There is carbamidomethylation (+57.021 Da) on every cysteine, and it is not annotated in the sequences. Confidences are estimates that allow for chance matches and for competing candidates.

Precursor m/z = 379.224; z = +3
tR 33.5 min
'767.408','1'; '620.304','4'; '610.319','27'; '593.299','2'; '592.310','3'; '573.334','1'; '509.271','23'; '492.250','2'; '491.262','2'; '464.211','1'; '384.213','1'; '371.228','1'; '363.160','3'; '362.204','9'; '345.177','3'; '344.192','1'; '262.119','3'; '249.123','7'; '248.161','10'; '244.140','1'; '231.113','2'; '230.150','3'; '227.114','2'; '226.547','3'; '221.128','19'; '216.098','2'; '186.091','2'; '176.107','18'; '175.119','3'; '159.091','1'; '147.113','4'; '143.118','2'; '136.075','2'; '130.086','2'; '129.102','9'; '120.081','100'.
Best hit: GVIVGHADIVR
ID confidence: 35%
Peaks accounted for: [(129.102, "a2"), (175.119, "y1"), (384.213, "y7++"), (573.334, "y5"), (767.408, "y7")]

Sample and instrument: The sample comes from Fervidobacterium pennivorans DSM 9078. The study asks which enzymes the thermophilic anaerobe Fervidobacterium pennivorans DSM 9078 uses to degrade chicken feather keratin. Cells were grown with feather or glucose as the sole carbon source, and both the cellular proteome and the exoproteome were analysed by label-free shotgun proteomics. Sample details: strain: DSM 9078; genome: CP003260. Enzyme used for proteolysis: trypsin. MS/MS acquired on Orbitrap Exploris 480.